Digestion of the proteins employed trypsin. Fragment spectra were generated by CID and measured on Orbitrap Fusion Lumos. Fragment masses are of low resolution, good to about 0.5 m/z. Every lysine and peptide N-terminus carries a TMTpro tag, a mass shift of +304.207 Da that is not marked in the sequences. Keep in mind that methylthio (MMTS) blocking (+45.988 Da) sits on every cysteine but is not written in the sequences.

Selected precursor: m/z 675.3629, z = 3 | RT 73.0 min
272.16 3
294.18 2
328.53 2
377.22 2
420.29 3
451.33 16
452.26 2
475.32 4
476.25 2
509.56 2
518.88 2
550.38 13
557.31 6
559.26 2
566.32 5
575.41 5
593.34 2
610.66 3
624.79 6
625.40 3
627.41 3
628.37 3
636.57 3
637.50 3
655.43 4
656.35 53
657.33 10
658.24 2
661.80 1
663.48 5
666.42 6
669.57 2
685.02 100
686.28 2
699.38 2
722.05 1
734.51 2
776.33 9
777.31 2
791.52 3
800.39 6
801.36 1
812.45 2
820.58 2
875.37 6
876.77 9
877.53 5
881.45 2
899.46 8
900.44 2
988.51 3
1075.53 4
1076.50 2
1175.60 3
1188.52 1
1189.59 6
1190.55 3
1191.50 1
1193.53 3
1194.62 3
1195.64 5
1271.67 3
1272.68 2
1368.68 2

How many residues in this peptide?
It has 15 residues.

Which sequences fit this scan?
DHVPPVSLVCQNIPR
Certainty: 99%

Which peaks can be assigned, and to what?
272.16 y2, 776.33 y6, 875.37 y7, 988.51 y8, 1075.53 y9, 1271.67 y11, 636.57 y11^2, 1368.68 y12, 685.02 y12^2, 734.51 y13^2, 420.29 b1, 557.31 b2, 656.35 b3, 475.32 b6^2, 575.41 b8^2, 624.79 b9^2, 876.77 b13^2, 566.32 b8-18^2, 628.37 a3, 657.33 b3+i, 777.31 y6+i, 1076.50 y9+i, 1272.68 y11+i